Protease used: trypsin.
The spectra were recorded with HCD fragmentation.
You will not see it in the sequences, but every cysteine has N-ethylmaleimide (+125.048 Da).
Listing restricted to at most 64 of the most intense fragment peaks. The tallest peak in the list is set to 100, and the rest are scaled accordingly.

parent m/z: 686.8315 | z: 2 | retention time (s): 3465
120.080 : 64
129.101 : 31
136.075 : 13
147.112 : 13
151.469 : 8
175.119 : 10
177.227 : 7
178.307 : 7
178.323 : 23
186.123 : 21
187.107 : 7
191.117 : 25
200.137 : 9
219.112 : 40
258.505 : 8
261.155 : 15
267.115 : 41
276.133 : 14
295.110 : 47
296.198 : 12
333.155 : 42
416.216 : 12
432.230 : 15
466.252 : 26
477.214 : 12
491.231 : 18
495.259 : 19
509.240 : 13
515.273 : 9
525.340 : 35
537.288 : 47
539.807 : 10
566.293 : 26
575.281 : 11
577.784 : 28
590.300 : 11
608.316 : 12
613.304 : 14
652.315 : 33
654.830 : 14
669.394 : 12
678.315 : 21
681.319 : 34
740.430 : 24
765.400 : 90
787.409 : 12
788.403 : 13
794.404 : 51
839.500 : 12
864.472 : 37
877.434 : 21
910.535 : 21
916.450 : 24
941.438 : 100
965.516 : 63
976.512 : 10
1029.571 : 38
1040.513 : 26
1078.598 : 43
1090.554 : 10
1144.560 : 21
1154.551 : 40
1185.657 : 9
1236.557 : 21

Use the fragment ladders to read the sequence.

Given a precursor m/z of 686.8315 and a charge of 2+, the neutral mass equals 1371.648 Da.

y ladder from the C-terminus, baseline water + proton = 19.018:
y1 147.112: +128.094 = K
y2 261.155: +114.043 = N
y4 495.259: +234.104 = a mass that would fit A + Y, or F + S, or H + P
y5 566.293: +71.034 = A
y6 681.319: +115.026 = D
y7 794.404: +113.085 = L/I
y8 941.438: +147.034 = M(+15.99)
y9 1040.513: +99.075 = V
y10 1154.551: +114.038 = N
The last y ion falls 218.10 short of MH+, which corresponds to a mass that would fit A + F

b series, N-terminal end first, starting from the mass of a proton (1.007):
b2 219.112: +218.105 = a mass that would fit A + F
b3 333.155: +114.043 = N
b4 432.230: +99.075 = V

That gives <218.105>NVM(+15.99)LDA<234.104>NK; these steps do not settle the rest. Mass does not tell L from I, so L stands for either.

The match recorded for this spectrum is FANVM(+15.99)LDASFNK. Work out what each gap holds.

- FA: calculated 218.106, observed 218.105
- SF: calculated 234.100, observed 234.104
Total: 1371.649 Da calculated, 1371.648 Da from the precursor.

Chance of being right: 99%
Interpreted peaks:
120.080 Imm-F
129.101 y(1)-18
147.112 y(1)
191.117 a(2)
219.112 b(2)
261.155 y(2)
333.155 b(3)
432.230 b(4)
495.259 y(4)
566.293 y(5)
577.784 y(10)(2+)
613.304 y(11)(2+)
654.830 p-64(2+)
678.315 p-17(2+)
681.319 y(6)
794.404 y(7)
941.438 y(8)
976.512 y(9)-64
1040.513 y(9)
1090.554 y(10)-64
1154.551 y(10)
Looks chimeric with: YMITVIDAPGHR, 2+, precursor 686.85. Ions: y(1) 175.119, b(2) 295.110, y(4) 466.252, b(4) 509.240, y(5) 537.288, y(6) 652.315, y(7) 765.400, y(8) 864.472, y(9) 965.516, y(10) 1078.598